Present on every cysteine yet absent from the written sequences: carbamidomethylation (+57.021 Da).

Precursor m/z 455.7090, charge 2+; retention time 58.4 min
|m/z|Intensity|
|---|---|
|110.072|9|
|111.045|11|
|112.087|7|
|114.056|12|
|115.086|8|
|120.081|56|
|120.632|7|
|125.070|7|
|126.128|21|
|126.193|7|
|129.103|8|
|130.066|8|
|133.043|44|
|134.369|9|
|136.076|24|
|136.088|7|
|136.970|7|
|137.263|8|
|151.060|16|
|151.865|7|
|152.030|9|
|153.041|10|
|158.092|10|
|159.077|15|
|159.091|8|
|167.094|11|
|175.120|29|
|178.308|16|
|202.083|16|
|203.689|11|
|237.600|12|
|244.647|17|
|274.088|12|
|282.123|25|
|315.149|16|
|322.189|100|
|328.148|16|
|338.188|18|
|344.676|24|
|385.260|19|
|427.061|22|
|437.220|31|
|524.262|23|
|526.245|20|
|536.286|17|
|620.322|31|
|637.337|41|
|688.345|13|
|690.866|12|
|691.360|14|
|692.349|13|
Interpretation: [Acetyl]-ACTVDFR
Probability: 0.99
Mods: acetylation on the N-terminus
Calculated monoisotopic mass: 909.4015 Da
Precursor error: +2.2 ppm
Precursor neutral mass: 909.403 Da
Residues the ladder does not order: none
Marked peaks:
322.189 → y2
120.081 → imm F
133.043 → imm C(cam)
637.337 → y5
437.220 → y3
175.120 → y1
536.286 → y4
274.088 → b2
114.056 → b1
158.092 → y1-NH3
112.087 → imm R-NH3

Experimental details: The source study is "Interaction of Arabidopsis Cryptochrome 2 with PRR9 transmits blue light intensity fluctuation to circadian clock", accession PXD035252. Origin (species): Arabidopsis thaliana. Recorded for this sample: genotype: PRR9:PRR9-GFP transgenic; material: seedlings; treatment: blue light 40 µmol m-2 s-1; time: 5 h blue light from ZT0 (ZT5); medium: MS medium with 3% sucrose; extract: GFP-Trap immunoprecipitation of PRR9-GFP, on-bead trypsin digest. The peptides result from digestion with trypsin. Spectra from Orbitrap Fusion Lumos, fragmentation method HCD.